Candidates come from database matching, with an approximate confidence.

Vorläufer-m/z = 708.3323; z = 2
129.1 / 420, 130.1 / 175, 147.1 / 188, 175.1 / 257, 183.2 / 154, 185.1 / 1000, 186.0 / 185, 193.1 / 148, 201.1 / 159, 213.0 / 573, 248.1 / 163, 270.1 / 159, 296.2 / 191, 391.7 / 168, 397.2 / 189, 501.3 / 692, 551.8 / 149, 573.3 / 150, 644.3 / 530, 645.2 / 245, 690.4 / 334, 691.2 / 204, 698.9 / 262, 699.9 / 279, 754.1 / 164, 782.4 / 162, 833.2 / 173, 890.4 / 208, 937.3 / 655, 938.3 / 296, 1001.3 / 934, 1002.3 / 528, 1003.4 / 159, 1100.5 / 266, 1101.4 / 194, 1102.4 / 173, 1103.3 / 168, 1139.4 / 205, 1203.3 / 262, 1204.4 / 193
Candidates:
* IVTTPAYM(ox)C(cam)DTK | very strong, 99%
Chemical formula: C60H98N14O21S2; Theoretical neutral mass: 1414.6472 Da; Mass error: +2.0 ppm; Cleavages seen: 6 of 11; Species: Exaiptasia diaphana; Precursor neutral mass: 1414.650 Da; Residues the ladder does not order: I1-V2, P5-A6, Y7-D10
Fragment assignments:
m/z 129.1: y1-18
m/z 147.1: y1
m/z 185.1: a2
m/z 213.0: b2
m/z 248.1: y2
m/z 296.2: b3-18
m/z 397.2: b4-18
m/z 501.3: y8^2+
m/z 551.8: y9^2+
m/z 833.2: y6
m/z 1001.3: y8
m/z 1002.3: y8 iso1
m/z 1203.3: y10
m/z 1204.4: y10 iso1

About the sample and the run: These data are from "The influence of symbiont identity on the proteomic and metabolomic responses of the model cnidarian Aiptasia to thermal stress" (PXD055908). The sample was sourced from Exaiptasia diaphana. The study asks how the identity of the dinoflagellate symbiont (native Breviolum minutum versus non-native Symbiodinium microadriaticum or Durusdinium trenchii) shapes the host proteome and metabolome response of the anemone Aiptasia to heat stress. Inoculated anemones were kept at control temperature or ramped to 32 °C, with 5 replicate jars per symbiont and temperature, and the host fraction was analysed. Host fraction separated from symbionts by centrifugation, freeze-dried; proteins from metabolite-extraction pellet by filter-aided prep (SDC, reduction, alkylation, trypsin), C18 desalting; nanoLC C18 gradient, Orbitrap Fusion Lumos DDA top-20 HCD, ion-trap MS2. Recorded for this sample: material: host tissue fraction (symbionts removed). Proteins were cut into peptides with trypsin. Mass spectrometer Orbitrap Fusion Lumos, fragmentation HCD. Fragment masses are of low resolution, good to about 0.5 m/z.